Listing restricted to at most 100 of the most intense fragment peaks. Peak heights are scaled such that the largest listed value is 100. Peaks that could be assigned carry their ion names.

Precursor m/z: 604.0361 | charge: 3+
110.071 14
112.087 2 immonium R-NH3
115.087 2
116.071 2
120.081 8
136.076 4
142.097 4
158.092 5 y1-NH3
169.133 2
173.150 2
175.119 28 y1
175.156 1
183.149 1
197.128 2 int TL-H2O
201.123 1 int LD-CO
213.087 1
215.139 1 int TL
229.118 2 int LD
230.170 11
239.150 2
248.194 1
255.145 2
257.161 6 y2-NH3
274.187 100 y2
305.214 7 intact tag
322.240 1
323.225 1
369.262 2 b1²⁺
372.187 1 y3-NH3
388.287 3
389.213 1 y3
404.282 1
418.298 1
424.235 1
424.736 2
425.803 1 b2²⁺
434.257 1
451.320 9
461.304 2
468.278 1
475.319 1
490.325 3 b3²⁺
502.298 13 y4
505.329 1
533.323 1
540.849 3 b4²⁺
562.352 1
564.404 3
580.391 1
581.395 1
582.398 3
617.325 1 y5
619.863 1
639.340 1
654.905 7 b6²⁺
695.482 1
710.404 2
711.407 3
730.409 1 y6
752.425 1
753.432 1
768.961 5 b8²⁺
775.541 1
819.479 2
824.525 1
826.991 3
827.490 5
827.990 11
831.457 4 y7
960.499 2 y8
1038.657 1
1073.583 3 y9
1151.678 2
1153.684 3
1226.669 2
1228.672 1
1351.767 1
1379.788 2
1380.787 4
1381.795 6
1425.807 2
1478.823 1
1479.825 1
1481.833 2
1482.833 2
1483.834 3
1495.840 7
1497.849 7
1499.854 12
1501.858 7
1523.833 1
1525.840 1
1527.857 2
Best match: [TMTpro]-K[TMTpro]LETLDLDVR
Probability correct: 0.99
Error: +0.4 ppm; Explained intensity: 50%; Taxon: Homo sapiens; Order taken from the database: none

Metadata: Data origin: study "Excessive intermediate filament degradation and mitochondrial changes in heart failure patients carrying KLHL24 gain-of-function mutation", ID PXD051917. The sample analysed here came from Homo sapiens. The peptides result from digestion with trypsin. The measurements used Orbitrap Exploris 480 as the mass spectrometer and HCD for fragmentation.